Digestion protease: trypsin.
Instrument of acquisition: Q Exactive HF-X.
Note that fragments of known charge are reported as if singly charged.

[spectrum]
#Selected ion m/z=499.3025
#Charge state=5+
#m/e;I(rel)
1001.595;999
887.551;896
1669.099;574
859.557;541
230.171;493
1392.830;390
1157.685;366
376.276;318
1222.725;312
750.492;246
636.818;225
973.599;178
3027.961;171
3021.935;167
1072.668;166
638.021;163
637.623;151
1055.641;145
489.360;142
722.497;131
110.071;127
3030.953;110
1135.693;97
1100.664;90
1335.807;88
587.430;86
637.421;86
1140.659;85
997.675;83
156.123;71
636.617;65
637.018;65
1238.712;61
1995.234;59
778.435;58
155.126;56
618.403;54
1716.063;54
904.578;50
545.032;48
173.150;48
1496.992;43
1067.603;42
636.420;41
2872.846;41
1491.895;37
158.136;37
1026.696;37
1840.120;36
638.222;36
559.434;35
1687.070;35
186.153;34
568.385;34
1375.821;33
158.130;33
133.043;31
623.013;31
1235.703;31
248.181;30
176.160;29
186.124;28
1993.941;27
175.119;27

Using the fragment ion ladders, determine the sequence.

With m/z 499.3025 and charge 5+, the precursor has a neutral mass of 2491.476 Da.

y ions, from the C-terminus, starting at water plus a proton (19.018):
y1 376.276: +357.258 = K(+229.16)
y2 489.360: +113.084 = L/I
y3 618.403: +129.043 = E
y4 778.435: +160.032 = C(+57.02)
y5 1135.693: +357.258 = K(+229.16)
y6 1222.725: +87.032 = S
y7 1335.807: +113.082 = L/I
y8 1392.830: +57.023 = G
y9 1491.895: +99.065 = V
The last y ion falls 1000.59 short of MH+, which corresponds to residues not identified by this step

The b ions, taken from the N-terminus, build up from a proton (1.007):
b1 587.430: +586.423 = K(+229.16) with the terminal +229.16
b2 750.492: +163.062 = Y
b3 887.551: +137.059 = H
b4 1001.595: +114.044 = N
b5 1100.664: +99.069 = V
b6 1157.685: +57.021 = G

The peptide assignment is (+229.16)-K(+229.16)YHNVGLSK(+229.16)C(+57.02)EIK(+229.16), for which the calculated mass is 2491.476 Da. The ladders do not distinguish L from I.

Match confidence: 0.99
Identified fragments: 376.276 y1 | 489.360 y2 | 618.403 y3 | 778.435 y4 | 1135.693 y5 | 1222.725 y6 | 1335.807 y7 | 1392.830 y8 | 1491.895 y9 | 587.430 b1 | 750.492 b2 | 887.551 b3 | 1001.595 b4 | 1100.664 b5 | 1157.685 b6 | 1140.659 b6-17 | 559.434 a1 | 722.497 a2 | 859.557 a3 | 973.599 a4 | 1072.668 a5 | 110.071 immonium H | 133.043 immonium C(cam) | 230.171 whole tag